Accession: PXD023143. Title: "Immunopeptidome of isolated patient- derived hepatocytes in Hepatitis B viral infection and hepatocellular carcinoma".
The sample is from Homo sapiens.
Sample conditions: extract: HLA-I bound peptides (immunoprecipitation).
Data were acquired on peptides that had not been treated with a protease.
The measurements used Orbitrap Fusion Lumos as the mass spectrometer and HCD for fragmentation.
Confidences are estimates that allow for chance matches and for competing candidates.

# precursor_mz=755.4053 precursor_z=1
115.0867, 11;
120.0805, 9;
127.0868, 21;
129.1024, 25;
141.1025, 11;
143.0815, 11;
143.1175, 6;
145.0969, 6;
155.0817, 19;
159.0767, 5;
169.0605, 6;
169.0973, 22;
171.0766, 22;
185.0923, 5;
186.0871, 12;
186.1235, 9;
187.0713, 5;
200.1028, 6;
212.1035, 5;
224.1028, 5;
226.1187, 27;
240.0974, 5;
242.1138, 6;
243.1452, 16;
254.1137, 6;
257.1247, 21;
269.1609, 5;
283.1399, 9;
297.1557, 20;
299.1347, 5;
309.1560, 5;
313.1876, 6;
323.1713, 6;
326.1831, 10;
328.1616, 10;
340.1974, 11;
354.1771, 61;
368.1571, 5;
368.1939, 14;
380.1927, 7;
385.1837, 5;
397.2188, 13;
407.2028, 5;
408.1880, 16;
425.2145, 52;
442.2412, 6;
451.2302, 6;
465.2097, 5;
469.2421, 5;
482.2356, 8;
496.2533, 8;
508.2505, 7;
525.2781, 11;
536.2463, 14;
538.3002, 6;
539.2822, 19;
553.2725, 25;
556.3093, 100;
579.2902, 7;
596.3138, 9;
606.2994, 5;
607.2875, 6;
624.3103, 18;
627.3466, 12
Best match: PGAAGAQAL
Confidence in the match: 0.75
Other candidates: AGAPAGQAL, 0.15
The fragments do not clearly separate these candidates.
Neutral mass: 754.398 Da
Marked peaks (best match): 127.0868: a2; 155.0817: b2; 200.1028: internal-GAA; 226.1187: b3; 257.1247: internal-GAQ; 269.1609: a4; 297.1557: b4; 313.1876: y3-H2O; 326.1831: a5; 328.1616: internal-AGAQ; 354.1771: b5; 397.2188: a6; 407.2028: b6-H2O; 425.2145: b6; 525.2781: a7; 536.2463: b7-NH3; 553.2725: b7; 596.3138: a8; 606.2994: b8-H2O; 607.2875: b8-NH3; 624.3103: b8